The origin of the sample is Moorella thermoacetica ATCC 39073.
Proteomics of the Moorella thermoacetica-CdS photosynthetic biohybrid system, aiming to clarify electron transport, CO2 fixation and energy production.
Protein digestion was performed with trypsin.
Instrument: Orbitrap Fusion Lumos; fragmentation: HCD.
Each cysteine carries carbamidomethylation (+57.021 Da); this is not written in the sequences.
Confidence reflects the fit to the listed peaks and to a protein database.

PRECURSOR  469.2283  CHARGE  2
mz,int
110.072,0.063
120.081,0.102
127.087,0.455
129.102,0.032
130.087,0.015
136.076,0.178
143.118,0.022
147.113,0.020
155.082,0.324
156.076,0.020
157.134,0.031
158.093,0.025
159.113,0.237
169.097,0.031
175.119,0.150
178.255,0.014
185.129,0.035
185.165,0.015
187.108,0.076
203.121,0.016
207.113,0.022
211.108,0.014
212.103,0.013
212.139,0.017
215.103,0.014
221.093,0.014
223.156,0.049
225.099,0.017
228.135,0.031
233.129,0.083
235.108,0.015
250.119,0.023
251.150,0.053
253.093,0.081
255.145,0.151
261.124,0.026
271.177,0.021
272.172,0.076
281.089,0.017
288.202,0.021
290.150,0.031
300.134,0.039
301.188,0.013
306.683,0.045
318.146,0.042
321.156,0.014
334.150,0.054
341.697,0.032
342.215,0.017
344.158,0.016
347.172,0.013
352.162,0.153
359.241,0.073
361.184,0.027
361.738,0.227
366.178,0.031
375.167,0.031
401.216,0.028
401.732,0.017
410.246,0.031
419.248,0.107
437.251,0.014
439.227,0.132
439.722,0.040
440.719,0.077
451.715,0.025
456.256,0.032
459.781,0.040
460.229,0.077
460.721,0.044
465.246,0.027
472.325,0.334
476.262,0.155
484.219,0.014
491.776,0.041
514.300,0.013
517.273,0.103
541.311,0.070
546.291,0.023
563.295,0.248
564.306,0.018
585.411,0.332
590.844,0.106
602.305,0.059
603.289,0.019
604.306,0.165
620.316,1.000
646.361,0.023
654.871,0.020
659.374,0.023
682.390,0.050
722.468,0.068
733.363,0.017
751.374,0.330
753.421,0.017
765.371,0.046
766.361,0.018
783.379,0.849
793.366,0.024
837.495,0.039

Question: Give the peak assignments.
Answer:
120.081  imm(F)
127.087  a2
136.076  imm(Y)
155.082  b2
158.093  y1-NH3
175.119  y1
221.093  int. YG
233.129  int. PY-CO
255.145  y2-NH3
261.124  int. PY
272.172  y2
290.150  a3
300.134  b3-H2O
318.146  b3
347.172  a4
375.167  b4
440.719  y8^2
460.229  parent-H2O^2
460.721  parent-NH3^2
476.262  y4
563.295  y5
602.305  y6-H2O
603.289  y6-NH3
620.316  y6
765.371  y7-H2O
783.379  y7

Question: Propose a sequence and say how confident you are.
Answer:
- GPYGSGFPR [99%]
Likely interfering peptide: VDHLLALR, charge 2, m/z 468.79; its peaks: b2 215.103, y2 288.202, b3 352.162, y3 359.241, b4 465.246, y4 472.325, y5 585.411, y6 722.468, y7 837.495